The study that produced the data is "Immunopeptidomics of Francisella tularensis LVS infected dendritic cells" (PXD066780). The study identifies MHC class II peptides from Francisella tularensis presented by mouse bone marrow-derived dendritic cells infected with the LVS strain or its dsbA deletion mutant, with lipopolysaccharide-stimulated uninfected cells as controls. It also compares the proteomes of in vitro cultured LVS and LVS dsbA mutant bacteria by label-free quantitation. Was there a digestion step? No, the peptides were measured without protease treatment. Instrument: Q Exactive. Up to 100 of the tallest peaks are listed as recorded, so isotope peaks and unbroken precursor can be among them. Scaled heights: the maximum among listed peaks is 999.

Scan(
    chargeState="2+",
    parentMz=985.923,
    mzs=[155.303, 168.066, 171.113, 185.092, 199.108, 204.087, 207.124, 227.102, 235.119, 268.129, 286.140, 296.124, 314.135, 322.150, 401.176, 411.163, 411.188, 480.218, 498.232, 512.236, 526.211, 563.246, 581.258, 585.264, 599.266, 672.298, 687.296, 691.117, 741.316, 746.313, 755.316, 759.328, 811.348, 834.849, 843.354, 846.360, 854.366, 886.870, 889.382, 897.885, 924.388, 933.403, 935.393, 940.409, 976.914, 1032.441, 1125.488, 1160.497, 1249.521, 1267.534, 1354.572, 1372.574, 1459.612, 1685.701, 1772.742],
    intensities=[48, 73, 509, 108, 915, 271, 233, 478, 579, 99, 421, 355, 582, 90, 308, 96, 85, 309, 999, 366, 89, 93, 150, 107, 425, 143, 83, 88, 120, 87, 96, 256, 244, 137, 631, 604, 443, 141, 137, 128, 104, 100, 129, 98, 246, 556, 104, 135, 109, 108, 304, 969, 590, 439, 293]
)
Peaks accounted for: 171.113 (a2), 185.092 (PS internal), 199.108 (b2), 207.124 (PH-CO internal), 227.102 (PE internal), 235.119 (PH internal), 268.129 (b3-H2O), 286.140 (b3), 296.124 (SPE-H2O internal), 314.135 (SPE internal), 322.150 (SPH internal), 401.176 (y4), 411.188 (PSPE internal), 480.218 (y5-H2O), 498.232 (y5), 512.236 (b5), 526.211 (PESPD internal), 581.258 (b6-H2O), 585.264 (y6), 599.266 (b6), 672.298 (y7), 741.316 (y8-H2O), 759.328 (y8), 811.348 (b8), 834.849 (y16-NH3^2+), 843.354 (y16^2+), 846.360 (y9), 854.366 (b16^2+), 886.870 (y17^2+), 897.885 (b17^2+), 924.388 (b18-H2O^2+), 933.403 (b18^2+), 935.393 (y18^2+), 976.914 (p-H2O^2+), 1032.441 (y10), 1125.488 (b10), 1160.497 (y11), 1354.572 (y13-H2O), 1372.574 (y13), 1459.612 (y14), 1685.701 (y16), 1772.742 (y17)
Match: TPSPESPDQWSSSSPHSAS
Confidence: high, 99%
Calculated monoisotopic mass: 1969.8290 Da
Bonds covered: 16 of 18
Measured neutral mass: 1969.831 Da
Residues whose order the peaks leave open: P4-E5, P7-D8